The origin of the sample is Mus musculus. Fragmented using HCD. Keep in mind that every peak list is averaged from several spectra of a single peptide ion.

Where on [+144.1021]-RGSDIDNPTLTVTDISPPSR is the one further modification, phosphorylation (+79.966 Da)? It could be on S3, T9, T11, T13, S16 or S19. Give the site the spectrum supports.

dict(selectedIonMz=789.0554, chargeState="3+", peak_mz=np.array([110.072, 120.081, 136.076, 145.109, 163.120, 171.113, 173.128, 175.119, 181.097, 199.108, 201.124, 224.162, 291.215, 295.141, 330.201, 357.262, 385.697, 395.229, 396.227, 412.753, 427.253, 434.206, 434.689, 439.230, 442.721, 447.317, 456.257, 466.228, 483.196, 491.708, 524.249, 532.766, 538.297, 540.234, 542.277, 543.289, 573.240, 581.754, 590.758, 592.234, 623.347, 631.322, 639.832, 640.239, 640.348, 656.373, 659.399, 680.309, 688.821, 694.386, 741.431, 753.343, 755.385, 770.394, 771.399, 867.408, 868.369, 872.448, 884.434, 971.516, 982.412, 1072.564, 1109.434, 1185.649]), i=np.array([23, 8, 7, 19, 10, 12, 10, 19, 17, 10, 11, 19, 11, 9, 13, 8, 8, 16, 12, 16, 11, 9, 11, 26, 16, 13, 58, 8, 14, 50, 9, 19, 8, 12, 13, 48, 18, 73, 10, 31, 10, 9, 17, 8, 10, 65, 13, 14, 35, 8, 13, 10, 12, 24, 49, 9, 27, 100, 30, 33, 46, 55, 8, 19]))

The assignment to S3 agrees with b7(2+) at 491.708, b6 at 868.369 and b7 at 982.412, while the assignment to T9 does not. Checked against b7(2+) at 491.708, b7 at 982.412 and y10 at 1072.564: S3 fits, no fit for T11. Fits S3, not T13: b7(2+) at 491.708, y8 at 872.448 and y10 at 1072.564. The modification resides on S3; written in full, [+144.1021]-RGS[+79.9663]DIDNPTLTVTDISPPSR.

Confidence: high, 99%
Annotated peaks: y1 (175.12), y4 (456.26), y5 (543.29), y6 (656.37), y7 (771.40), y8 (872.45), y9 (971.52), y10 (1072.56), y11 (1185.65), b5 (753.34), b6 (868.37), b6(2+) (434.69), b7 (982.41), b7(2+) (491.71), b8(2+) (540.23), b9(2+) (590.76), y4-17 (439.23), b3-98 (427.25), b4-98 (542.28), b6-98 (770.39), b6-98(2+) (385.70), b7-98 (884.43), b7-98(2+) (442.72), b7-17(2+) (483.20), b9-18(2+) (581.75), b11-18(2+) (688.82), int(PT-28) (171.11), int(TV-28) (173.13), int(PT-18) (181.10), int(PT) (199.11), int(TV) (201.12), int(ISPP) (395.23), cleaved tag (145.11)